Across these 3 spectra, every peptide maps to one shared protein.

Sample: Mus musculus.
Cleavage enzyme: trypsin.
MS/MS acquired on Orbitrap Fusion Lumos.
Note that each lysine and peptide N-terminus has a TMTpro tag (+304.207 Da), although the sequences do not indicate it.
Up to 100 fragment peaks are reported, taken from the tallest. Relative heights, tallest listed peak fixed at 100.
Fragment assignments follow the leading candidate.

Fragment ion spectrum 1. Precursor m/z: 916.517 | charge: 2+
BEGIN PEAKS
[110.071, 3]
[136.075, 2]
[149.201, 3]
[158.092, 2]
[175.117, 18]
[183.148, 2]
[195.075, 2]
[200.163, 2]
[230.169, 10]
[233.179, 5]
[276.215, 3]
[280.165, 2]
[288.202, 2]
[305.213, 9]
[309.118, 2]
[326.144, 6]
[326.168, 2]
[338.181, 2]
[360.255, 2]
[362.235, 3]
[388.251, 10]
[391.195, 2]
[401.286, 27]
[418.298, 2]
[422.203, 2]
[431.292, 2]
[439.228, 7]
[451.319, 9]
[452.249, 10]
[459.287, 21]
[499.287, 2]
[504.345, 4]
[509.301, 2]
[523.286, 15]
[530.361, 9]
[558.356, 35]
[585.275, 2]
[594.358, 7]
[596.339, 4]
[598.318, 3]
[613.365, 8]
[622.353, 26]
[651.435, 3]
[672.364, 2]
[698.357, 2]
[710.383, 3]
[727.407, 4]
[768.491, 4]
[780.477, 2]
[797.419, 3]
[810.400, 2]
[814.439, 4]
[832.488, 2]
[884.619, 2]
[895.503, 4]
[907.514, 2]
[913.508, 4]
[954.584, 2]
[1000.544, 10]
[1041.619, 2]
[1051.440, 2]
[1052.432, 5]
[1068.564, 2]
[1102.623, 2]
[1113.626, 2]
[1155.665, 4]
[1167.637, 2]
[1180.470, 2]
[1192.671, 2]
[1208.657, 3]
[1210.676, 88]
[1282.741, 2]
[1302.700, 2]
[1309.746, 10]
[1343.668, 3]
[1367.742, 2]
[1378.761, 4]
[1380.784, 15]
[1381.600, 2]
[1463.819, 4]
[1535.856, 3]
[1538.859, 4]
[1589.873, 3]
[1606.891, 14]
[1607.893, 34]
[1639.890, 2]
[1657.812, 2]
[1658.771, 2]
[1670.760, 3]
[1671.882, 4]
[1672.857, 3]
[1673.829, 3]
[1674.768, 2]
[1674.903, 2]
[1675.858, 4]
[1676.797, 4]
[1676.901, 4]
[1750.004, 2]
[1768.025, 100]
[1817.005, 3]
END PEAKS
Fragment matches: y1 +R at 175.117 | y2 +L at 288.202 | y3 +L at 401.286 | y5 +PD at 613.365 | y6 +N at 727.407 | y7 +S at 814.439 | y8 +V at 913.508 | y9 +S at 1000.544 | y10 +I at 1113.626 | y11 +P at 1210.676 | y12 +V at 1309.746 | y13 +A at 1380.784 | b1 +M[+15.9949] at 452.249 | b2 +A at 523.286 | b3 +V at 622.353 | b5 +PI at 832.488 | y1-NH3 at 158.092 | y4-NH3 at 499.287 | y5-NH3 at 596.339 | y6-NH3 at 710.383 | y7-NH3 at 797.419 | y8-H2O at 895.503 | y11-H2O at 1192.671 | b2-CH4SO at 459.287 | b3-CH4SO at 558.356 | b5-CH4SO at 768.491 | b8-CH4SO at 1041.619 | b9-CH4SO at 1155.665 | b11-CH4SO at 1367.742 | b13-H2O at 1639.890 | a3 at 594.358 | prec-H2O 2+ at 907.514 | internal-PDL at 326.168 | internal-PISVSN at 598.318 | whole tag at 305.213
Interpretation: M[+15.9949]AVPISVSNPDLLR - confident, 99%

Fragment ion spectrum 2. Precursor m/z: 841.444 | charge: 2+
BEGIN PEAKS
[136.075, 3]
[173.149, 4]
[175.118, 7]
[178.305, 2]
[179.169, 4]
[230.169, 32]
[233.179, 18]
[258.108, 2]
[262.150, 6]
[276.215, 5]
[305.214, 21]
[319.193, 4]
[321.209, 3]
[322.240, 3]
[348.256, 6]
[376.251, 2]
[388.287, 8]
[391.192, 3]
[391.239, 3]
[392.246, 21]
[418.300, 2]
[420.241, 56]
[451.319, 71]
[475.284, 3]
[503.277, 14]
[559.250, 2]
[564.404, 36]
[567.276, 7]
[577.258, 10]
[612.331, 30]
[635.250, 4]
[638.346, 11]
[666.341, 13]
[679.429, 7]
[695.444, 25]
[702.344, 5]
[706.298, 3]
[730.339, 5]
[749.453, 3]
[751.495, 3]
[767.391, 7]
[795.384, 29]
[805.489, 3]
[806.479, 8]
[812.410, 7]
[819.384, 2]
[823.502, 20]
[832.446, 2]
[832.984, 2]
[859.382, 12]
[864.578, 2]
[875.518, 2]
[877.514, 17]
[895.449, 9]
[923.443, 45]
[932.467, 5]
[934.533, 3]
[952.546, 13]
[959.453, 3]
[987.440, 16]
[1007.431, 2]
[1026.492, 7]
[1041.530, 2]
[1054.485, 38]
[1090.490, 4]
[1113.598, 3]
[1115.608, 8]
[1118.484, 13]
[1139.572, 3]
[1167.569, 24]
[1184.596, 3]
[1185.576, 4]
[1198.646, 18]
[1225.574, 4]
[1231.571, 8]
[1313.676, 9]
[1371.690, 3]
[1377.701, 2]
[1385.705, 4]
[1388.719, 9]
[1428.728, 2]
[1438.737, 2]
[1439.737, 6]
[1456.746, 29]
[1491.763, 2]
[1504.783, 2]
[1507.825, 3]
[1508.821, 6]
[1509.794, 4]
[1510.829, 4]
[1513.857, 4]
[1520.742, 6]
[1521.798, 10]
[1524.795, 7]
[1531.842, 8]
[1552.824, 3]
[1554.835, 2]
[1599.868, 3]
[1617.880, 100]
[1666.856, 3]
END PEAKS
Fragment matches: y1 +K at 451.319 | y2 +L at 564.404 | y3 +M at 695.444 | y4 +Q at 823.502 | y5 +E at 952.546 | y6 +Y at 1115.608 | b1 +D at 420.241 | b2 +M[+15.9949] at 567.276 | b3 +Y at 730.339 | b4 +E at 859.382 | b5 +Q at 987.440 | b6 +M at 1118.484 | b7 +L at 1231.571 | y4-H2O at 805.489 | y4-NH3 at 806.479 | y5-H2O at 934.533 | y7-CH4SO at 1198.646 | b2-CH4SO at 503.277 | b3-CH4SO at 666.341 | b4-CH4SO at 795.384 | b5-CH4SO at 923.443 | b6-CH4SO at 1054.485 | b7-CH4SO at 1167.569 | a1 at 392.246 | a3 at 702.344 | a6 at 1090.490 | imm Y at 136.075 | whole tag at 305.214
Interpretation: DM[+15.9949]YEQMLK - confident, 99%

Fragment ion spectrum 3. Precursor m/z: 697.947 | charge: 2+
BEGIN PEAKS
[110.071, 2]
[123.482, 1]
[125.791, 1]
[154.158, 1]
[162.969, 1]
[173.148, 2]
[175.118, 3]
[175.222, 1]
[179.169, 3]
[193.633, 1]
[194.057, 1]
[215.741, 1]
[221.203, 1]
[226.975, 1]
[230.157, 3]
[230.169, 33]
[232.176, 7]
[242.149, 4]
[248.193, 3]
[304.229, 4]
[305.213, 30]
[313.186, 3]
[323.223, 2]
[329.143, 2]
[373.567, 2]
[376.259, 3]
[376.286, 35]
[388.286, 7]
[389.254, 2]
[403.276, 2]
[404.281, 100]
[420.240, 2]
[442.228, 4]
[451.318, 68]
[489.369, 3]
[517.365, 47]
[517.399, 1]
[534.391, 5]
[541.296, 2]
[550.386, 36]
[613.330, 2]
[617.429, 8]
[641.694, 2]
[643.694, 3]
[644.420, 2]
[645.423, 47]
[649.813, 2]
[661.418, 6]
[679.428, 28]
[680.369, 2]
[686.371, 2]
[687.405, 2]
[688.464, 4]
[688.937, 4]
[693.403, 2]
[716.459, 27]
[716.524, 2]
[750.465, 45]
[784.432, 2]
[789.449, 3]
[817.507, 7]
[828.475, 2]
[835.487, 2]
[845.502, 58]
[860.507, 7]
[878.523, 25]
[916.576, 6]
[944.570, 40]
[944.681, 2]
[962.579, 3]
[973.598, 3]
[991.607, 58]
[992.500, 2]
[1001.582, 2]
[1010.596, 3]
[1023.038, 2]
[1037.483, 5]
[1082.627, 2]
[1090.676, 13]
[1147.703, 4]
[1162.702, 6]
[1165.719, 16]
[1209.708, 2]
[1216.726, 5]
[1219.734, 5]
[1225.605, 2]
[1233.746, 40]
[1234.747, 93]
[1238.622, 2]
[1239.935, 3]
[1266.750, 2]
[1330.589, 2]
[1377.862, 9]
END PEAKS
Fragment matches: y1 +K at 451.318 | y2 +V at 550.386 | y3 +E at 679.428 | y4 +A at 750.465 | y5 +Q at 878.523 | y6 +L at 991.607 | b1 +V at 404.281 | b2 +L at 517.365 | b3 +Q at 645.423 | b4 +A at 716.459 | b5 +E at 845.502 | b6 +V at 944.570 | y3-H2O at 661.418 | y5-H2O at 860.507 | y6-H2O at 973.598 | b5-NH3 at 828.475 | a1 at 376.286 | a2 at 489.369 | a3 at 617.429 | a4 at 688.464 | a5 at 817.507 | a6 at 916.576 | prec-H2O 2+ at 688.937 | internal-LQ at 242.149 | internal-LQA at 313.186 | internal-QAE at 329.143 | internal-LQAE at 442.228 | whole tag at 305.213
Interpretation: VLQAEVK - confident, 99%

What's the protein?
Acetyl-CoA carboxylase 2 (Acacb, E9Q4Z2).